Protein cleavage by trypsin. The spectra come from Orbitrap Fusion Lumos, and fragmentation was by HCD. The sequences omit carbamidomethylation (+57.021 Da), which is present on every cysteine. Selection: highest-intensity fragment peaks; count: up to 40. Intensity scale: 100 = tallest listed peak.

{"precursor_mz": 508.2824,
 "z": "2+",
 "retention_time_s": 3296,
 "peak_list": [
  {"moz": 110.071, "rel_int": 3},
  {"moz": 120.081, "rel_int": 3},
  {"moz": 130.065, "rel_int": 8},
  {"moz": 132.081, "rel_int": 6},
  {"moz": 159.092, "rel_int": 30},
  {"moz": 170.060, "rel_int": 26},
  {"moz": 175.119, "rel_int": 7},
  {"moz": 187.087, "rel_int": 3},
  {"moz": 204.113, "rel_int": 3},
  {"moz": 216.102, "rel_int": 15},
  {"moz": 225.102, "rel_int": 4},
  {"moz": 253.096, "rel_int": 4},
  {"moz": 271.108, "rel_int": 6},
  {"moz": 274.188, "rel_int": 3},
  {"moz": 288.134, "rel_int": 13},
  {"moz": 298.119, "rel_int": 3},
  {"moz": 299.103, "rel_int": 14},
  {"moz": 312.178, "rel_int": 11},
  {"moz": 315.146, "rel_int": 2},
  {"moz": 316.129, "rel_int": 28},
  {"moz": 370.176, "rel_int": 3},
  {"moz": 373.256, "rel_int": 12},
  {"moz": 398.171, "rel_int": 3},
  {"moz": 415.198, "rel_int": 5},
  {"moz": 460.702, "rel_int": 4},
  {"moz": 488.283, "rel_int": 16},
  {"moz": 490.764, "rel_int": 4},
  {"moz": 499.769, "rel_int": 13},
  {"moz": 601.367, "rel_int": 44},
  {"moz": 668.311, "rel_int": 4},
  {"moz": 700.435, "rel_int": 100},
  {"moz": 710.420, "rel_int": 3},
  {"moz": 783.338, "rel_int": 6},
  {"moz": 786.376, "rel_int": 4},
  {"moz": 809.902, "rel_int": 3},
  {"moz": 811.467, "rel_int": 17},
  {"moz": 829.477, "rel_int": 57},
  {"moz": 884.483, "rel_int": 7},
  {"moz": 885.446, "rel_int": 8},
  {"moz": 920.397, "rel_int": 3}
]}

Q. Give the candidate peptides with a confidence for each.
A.
* WEVIDVVR 99%

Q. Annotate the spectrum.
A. 175.119 = y1, 274.188 = y2, 373.256 = y3, 488.283 = y4, 601.367 = y5, 700.435 = y6, 829.477 = y7, 316.129 = b2, 415.198 = b3, 811.467 = y7-H2O, 298.119 = b2-H2O, 288.134 = a2, 499.769 = p-NH3 2+, 159.092 = immonium W

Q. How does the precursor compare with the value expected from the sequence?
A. Calculated m/z 508.2822 implies an error of +0.4 ppm.